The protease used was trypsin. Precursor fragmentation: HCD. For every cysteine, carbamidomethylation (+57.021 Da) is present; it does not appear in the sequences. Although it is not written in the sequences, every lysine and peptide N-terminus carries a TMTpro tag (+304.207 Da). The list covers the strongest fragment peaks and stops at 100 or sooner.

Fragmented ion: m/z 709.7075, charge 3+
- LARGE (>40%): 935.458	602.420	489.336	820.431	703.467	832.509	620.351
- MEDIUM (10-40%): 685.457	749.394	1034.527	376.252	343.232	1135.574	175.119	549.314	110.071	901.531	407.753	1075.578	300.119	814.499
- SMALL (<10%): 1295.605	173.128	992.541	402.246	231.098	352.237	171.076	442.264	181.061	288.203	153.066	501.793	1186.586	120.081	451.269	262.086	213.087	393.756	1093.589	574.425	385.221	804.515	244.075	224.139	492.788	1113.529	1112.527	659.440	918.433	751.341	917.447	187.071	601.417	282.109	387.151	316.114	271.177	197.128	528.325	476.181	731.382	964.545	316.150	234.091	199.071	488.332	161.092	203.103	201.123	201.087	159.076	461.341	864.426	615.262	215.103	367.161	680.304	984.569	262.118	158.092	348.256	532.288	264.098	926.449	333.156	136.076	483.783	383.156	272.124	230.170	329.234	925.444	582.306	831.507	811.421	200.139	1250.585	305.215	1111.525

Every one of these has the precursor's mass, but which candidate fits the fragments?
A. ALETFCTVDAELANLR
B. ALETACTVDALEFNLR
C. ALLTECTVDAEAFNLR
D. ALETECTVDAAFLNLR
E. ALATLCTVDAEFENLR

Result: C, ALLTECTVDAEAFNLR. The counts of b and y ions that match are 5 for A, 6 for B, 18 for C, 5 for D and 5 for E.

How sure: 0.99
Fragment annotation:
120.08: F immonium
158.09: y1-NH3
159.08: int(DA-CO)
173.13: int(TV-CO)
175.12: y1
187.07: int(DA)
201.09: int(AE)
201.12: int(TV)
203.10: int(TE-CO)
213.09: int(TE-H2O)
215.10: int(VD)
231.10: int(TE)
234.09: int(CT-CO)
244.08: int(CT-H2O)
262.09: int(CT)
262.12: int(FN)
271.18: y2-NH3
272.12: int(AEA)
288.20: y2
305.22: whole tag
316.11: int(DAE)
316.15: int(TVD)
333.16: int(AFN)
348.26: a1
376.25: b1
385.22: y3-NH3
387.15: int(DAEA)
402.25: y3
461.34: a2
476.18: int(CTVD)
489.34: b2
532.29: y4-NH3
549.31: y4
574.43: a3
602.42: b3
620.35: y5
685.46: b4-H2O
703.47: b4
731.38: y6-H2O
749.39: y6
804.52: a5
814.50: b5-H2O
820.43: y7
832.51: b5
917.45: y8-H2O
918.43: y8-NH3
935.46: y8
964.55: a6
992.54: b6
1034.53: y9
1075.58: b7-H2O
1093.59: b7
1135.57: y10
1295.61: y11